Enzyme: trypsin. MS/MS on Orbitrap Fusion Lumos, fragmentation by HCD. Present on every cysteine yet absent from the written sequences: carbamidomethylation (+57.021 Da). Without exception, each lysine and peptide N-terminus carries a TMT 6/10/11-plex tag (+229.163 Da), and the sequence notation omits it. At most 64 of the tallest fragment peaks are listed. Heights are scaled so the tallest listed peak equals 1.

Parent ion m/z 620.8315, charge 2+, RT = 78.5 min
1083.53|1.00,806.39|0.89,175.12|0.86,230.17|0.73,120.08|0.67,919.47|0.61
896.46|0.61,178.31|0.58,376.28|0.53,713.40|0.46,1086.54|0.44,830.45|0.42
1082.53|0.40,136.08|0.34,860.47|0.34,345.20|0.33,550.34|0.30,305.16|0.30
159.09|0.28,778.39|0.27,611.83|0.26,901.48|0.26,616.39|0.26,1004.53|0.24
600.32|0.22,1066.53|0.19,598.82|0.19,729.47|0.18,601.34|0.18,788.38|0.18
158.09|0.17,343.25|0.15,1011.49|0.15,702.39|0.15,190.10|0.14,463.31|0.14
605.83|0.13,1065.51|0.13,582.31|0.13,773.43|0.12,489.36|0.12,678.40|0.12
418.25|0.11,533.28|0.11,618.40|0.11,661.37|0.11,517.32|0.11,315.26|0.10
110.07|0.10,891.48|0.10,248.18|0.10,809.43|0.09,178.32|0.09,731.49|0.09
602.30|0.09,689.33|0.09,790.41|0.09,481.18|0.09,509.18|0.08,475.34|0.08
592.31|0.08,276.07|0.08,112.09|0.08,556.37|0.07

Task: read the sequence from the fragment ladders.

At charge 2+, a precursor m/z of 620.8315 gives a neutral mass of 1239.648 Da.

From a start of water plus a proton (19.018), the y ions read from the C-terminal end:
y1 175.12: +156.10 = R
y ion 809.43: +634.31 = an unassigned stretch
y ion 896.46: +87.03 = S
Last y -> MH+ (whole peptide): 344.20 = D with the terminal +229.16

The b-ion series, read from the N-terminus, with a start of 1.007 (one proton):
b1 345.20: +344.19 = D with the terminal +229.16
b3 533.28: +188.08 = a gap (could be G + M, or S + T, in either order)
b5 806.39: +273.11 = a gap (could be C(+57.02) + L/I, or S + W, in either order)
b6 919.47: +113.08 = L/I
From the final b ion to the whole peptide (MH+ minus water): 303.18 = a gap (could be F + R, in either order)

Across the two ladders, b 533.28 to the complement of y 809.43: 101.05 = T
Across the two ladders, b 919.47 to the complement of y 175.12: 147.07 = F

These singly charged ions give only part of the sequence: DST[gap 273.11]LFR. Each L may be isoleucine.

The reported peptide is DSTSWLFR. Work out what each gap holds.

SW accounts for the 273.11 gap (calc. 273.111).
Whole peptide: calculated 1239.645 Da, measured 1239.648.

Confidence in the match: near certain, 99%
Assigned peaks: immonium R-NH3 = 112.09 | immonium F = 120.08 | y1-NH3 = 158.09 | immonium W = 159.09 | y1 = 175.12 | tag ion = 230.17 | y2-NH3 = 305.16 | b1 = 345.20 | y3-NH3 = 418.25 | b3 = 533.28 | b4-H2O = 602.30 | parent-H2O²⁺ = 611.83 | a5 = 778.39 | b5-H2O = 788.38 | b5 = 806.39 | y6 = 809.43 | a6 = 891.48 | y7 = 896.46 | b6 = 919.47
Likely co-fragmented peptide: DPGTIFVAGATGQAGIR (3+), giving b4 = 600.32 | y6 = 601.34 | y7 = 702.39 | b5 = 713.40 | y8 = 773.43 | y9 = 830.45 | b6 = 860.47 | y10 = 901.48